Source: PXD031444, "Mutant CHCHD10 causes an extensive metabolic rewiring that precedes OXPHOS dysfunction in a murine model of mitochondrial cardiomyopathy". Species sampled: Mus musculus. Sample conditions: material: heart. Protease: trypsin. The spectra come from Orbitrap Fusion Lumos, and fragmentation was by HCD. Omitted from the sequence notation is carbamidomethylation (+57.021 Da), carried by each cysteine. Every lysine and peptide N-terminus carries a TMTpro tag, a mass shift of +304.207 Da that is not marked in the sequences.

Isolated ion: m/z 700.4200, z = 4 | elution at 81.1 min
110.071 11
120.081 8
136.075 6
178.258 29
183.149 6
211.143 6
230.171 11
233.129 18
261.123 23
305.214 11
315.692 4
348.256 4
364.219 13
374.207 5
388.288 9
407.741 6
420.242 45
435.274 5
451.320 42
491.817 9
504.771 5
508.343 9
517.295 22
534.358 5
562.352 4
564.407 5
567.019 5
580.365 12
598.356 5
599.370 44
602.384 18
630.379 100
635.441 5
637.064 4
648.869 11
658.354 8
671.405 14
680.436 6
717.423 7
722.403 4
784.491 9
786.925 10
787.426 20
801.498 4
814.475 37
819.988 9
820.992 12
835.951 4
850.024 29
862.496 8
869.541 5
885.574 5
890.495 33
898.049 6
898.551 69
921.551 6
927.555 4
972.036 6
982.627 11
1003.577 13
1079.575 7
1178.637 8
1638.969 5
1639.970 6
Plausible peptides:
1. DPIPYLPPLEKLPHEK - almost certain
Chemical formula: C114[13C]21H215N23[15N]6O33 | Theoretical neutral mass: 2797.6564 Da | Explained intensity: 70% | Backbone bonds with an ion: 13 of 15 | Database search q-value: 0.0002 | From protein: U1 small nuclear ribonucleoprotein 70 kDa (Snrnp70, Q62376) | Position in protein: 17-32 | Measured neutral mass: 2797.651 Da | Order taken from the database: P4-Y5, L9-E10
Assignments: Imm-H = 110.071, Imm-Y = 136.075, internal PI-28 = 183.149, internal PI = 211.143, internal PY-28 = 233.129, internal PY = 261.123, whole tag = 305.214, internal IPY = 374.207, y(4)^2 = 407.741, b(1) = 420.242, y(1) = 451.320, b(2) = 517.295, y(2)-18 = 562.352, y(9)^3 = 567.019, y(2) = 580.365, y(10)^3 = 599.370, a(3) = 602.384, b(3) = 630.379, y(11)^3 = 637.064, y(6)^2 = 680.436, y(3) = 717.423, y(8)^2 = 801.498, y(4) = 814.475, y(9)^2 = 850.024, a(5) = 862.496, internal PPLEK = 869.541, internal PLEKL = 885.574, b(5) = 890.495, y(10)^2 = 898.551, y(5) = 927.555, internal PPLEKL = 982.627, b(6) = 1003.577